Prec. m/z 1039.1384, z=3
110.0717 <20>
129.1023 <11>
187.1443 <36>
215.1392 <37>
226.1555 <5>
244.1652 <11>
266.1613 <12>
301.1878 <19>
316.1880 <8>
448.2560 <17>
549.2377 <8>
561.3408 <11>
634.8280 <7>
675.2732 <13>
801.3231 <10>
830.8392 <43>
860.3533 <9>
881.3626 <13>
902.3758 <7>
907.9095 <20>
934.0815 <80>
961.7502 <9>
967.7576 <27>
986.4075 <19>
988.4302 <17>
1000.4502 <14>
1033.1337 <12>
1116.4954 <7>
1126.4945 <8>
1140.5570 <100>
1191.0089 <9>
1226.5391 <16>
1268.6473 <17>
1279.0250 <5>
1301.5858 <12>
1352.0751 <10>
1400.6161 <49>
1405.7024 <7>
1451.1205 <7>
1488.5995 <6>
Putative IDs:
1. TLTPGGHAEHDGQPYC(mmts)HKPC(mmts)YGILFGPK	0.99
PTMs: methylthio (MMTS) blocking on C16 and methylthio (MMTS) blocking on C20
Calculated monoisotopic mass: 3114.3973 Da
Error: -1.2 ppm
Matched intensity: 84%
Cleavages seen: 15 of 27
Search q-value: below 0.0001
From protein: Cysteine-rich protein 2 (CRIP2, A0A8V0YI95)
Location: 191-218
Species: Gallus gallus
Residues the ladder does not order: T1-L2, G5-H7, H10-D11, G12-Q13, P14-C16, P19-I23, P27-K28
Ions assigned: immonium H (110.0717), y1-H2O (129.1023), a2 (187.1443), b2 (215.1392), y2-H2O (226.1555), y2 (244.1652), int(HK) (266.1613), y3 (301.1878), b3 (316.1880), y4 (448.2560), int(PGGHAE) (549.2377), y5 (561.3408), y11++ (634.8280), int(PYC(mmts)HK) (675.2732), y15++ (907.9095), y25+++ (934.0815), y26+++ (967.7576), b18++ (988.4302), y17++ (1000.4502), precursor-H2O+++ (1033.1337), b11 (1116.4954), y19++ (1126.4945), y10 (1140.5570), y20++ (1191.0089), y21++ (1226.5391), y11 (1268.6473), b13 (1301.5858), y24++ (1352.0751), y25++ (1400.6161), y12 (1405.7024), y26++ (1451.1205)

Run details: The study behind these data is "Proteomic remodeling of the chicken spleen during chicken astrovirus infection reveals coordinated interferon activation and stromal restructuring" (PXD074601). The sample was prepared from Gallus gallus. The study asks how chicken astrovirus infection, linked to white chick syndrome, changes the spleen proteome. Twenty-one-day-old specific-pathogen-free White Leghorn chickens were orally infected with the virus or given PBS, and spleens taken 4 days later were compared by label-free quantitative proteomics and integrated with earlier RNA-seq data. Conditions of this sample: strain: specific-pathogen-free White Leghorn; material: spleen; time: 4 days post-infection. The digestion used trypsin. Measurements were performed with Q Exactive as the instrument.